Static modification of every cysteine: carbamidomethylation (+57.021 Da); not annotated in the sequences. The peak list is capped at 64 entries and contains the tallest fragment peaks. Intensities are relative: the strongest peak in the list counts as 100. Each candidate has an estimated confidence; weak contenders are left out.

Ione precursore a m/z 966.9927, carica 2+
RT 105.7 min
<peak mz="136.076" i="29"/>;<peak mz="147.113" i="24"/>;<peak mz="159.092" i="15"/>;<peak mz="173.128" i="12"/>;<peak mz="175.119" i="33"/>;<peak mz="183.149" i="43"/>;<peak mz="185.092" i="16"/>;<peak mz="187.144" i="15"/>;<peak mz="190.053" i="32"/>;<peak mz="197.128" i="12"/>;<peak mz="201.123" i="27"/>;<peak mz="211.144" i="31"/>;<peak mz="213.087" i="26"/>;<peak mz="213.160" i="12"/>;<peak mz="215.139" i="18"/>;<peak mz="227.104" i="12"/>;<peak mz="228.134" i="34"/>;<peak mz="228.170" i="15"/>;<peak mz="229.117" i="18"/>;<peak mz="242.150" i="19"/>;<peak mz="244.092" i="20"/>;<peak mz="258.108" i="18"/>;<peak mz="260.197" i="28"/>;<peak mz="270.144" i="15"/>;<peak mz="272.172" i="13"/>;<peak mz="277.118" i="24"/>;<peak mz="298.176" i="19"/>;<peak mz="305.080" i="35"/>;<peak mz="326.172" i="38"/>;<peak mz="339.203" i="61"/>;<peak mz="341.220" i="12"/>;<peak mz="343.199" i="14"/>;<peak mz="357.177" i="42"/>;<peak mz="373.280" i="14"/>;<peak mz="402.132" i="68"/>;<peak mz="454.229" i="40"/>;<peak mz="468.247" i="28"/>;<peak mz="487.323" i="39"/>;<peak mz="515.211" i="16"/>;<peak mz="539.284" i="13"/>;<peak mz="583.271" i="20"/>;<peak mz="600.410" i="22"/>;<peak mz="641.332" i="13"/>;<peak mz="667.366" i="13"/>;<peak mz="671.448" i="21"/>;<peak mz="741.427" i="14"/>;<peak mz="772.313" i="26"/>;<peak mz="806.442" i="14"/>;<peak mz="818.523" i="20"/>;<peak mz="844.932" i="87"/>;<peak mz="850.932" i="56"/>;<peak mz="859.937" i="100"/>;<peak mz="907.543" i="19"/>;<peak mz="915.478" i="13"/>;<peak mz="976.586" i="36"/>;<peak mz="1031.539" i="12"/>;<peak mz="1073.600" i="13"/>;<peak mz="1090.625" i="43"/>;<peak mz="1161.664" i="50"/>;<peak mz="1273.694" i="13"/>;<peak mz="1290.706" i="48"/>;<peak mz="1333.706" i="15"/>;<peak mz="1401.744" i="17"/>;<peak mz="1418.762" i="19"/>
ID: (ac)-M(ox)DPLQEANGTFALNLLK
Estimated probability: 0.99
Alternative assignments: nothing close
Modified residues: acetylation on the N-terminus and oxidation on M1
Formula: C85H137N21O28S
Mass error: +2.4 ppm
Cleavages seen: 15 of 16
Observed mass: 1931.971 Da
Stretches of unproven order: G9-T10
Peaks accounted for: 147.113 y1; 190.053 b1; 260.197 y2; 305.080 b2; 326.172 DPL internal; 339.203 PLQ internal; 341.220 LNL internal; 373.280 y3; 402.132 b3; 454.229 DPLQ internal; 468.247 PLQE internal; 487.323 y4; 515.211 b4; 539.284 PLQEA internal; 600.410 y5; 671.448 y6; 772.313 b6; 806.442 y15-NH3(2+); 818.523 y7; 976.586 y9; 1073.600 y10-NH3; 1090.625 y10; 1161.664 y11; 1273.694 y12-NH3; 1290.706 y12; 1401.744 y13-NH3; 1418.762 y13

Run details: Sample: Mus musculus. Sample details: strain: C57BL/6; material: jejunum enterocytes. Proteolysis: trypsin. The peptide ions were fragmented by HCD.